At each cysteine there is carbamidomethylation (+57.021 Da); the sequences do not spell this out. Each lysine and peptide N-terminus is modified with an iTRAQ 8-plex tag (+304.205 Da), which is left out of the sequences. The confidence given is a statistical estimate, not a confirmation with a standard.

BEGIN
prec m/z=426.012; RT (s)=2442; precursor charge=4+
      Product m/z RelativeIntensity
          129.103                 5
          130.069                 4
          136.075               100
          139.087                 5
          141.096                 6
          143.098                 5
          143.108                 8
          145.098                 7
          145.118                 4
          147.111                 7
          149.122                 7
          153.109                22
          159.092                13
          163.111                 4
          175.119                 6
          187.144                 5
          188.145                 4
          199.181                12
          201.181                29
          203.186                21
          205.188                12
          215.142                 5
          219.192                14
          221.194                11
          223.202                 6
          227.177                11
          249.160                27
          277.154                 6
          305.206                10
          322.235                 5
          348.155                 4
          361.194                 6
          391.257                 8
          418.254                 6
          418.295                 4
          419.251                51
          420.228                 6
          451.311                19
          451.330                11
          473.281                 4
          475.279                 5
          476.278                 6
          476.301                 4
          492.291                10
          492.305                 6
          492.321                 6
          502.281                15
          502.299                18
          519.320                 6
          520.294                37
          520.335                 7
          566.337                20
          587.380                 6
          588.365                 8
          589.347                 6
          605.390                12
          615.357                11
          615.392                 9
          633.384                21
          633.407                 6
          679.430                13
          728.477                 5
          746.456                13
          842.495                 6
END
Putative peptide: NTLIIYLDK - 99%
Mods: only the fixed ones
Calculated monoisotopic mass: 1700.0334 Da
Cleavages seen: 8 of 8
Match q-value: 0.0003
Observed mass: 1700.019 Da
Order taken from the database: none
Explained peaks:
m/z 451.311: y1
m/z 566.337: y2
m/z 679.430: y3
m/z 842.495: y4
m/z 419.251: b1
m/z 520.294: b2
m/z 633.384: b3
m/z 746.456: b4
m/z 502.299: b2-18
m/z 391.257: a1
m/z 492.305: a2
m/z 605.390: a3
m/z 136.075: imm. Y

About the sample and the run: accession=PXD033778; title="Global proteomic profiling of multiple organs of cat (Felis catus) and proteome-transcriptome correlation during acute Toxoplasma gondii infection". The biological source of the sample is Felis catus. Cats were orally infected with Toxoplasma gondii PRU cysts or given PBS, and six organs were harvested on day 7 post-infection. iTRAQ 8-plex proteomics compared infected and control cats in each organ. Sample conditions: time: 7 days post-infection. Digestion: trypsin. The mass spectrometer used for acquisition was TripleTOF 5600.